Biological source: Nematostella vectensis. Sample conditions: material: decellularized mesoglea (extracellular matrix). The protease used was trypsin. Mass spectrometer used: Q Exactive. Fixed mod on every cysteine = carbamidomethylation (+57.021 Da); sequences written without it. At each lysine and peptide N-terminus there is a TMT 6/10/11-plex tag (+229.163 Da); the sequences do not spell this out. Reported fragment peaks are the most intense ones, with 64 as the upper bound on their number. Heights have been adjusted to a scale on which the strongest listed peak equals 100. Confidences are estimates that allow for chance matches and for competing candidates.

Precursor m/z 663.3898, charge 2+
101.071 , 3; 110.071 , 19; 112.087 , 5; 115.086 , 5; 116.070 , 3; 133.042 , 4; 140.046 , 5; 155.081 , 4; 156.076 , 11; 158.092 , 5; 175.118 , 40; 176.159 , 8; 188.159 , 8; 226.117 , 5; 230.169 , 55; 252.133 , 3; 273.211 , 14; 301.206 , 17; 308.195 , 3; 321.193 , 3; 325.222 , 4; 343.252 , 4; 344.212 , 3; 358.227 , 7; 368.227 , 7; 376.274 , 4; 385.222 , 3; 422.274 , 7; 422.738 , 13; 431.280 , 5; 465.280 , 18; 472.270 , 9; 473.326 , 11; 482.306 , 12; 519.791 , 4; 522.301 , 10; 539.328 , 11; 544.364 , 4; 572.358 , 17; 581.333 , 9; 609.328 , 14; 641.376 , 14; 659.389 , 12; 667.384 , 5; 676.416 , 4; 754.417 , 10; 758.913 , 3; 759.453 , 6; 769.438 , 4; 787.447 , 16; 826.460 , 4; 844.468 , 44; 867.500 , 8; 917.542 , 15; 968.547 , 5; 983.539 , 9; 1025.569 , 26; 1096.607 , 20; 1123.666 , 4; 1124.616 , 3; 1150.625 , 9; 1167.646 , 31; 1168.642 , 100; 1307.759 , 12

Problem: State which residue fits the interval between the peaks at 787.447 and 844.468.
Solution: The step is 57.021; glycine (G) has residue mass 57.021 and matches it.

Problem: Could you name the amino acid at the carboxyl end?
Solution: The residue is arginine (R).

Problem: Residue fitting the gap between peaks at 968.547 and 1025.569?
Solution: The gap comes to 57.022. The residue that fits is glycine (G), residue mass 57.021.

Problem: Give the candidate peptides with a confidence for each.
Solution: {"AGTLSQGPPLR": 0.99}

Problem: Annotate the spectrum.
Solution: y1 +R at 175.118 | y4 +PPL at 482.306 | y5 +G at 539.328 | y6 +Q at 667.384 | y7 +S at 754.417 | y8 +L at 867.500 | y9 +T at 968.547 | y10 +G at 1025.569 | b1 +A at 301.206 | b2 +G at 358.227 | b4 +TL at 572.358 | b5 +S at 659.389 | b6 +Q at 787.447 | b7 +G at 844.468 | y1-NH3 at 158.092 | y3-NH3 at 368.227 | y4-NH3 at 465.280 | y5-NH3 at 522.301 | b5-H2O at 641.376 | b6-H2O at 769.438 | b7-H2O at 826.460 | a1 at 273.211 | a3 at 431.280 | a4 at 544.364 | a6 at 759.453 | int. GP at 155.081 | int. GPP at 252.133 | int. PPL at 308.195 | immonium Q at 101.071 | immonium R-NH3 at 112.087 | tag ion at 230.169

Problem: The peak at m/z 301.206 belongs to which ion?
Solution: m/z 301.206 is b1: the first residue (A), charge 1+.

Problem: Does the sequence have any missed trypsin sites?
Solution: Zero missed sites.

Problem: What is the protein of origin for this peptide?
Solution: Uncharacterized protein (NEMVEDRAFT_v1g217833, A7SUV6), residues 121 to 131.

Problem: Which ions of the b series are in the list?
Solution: b1, b2, b4, b5, b6 and b7.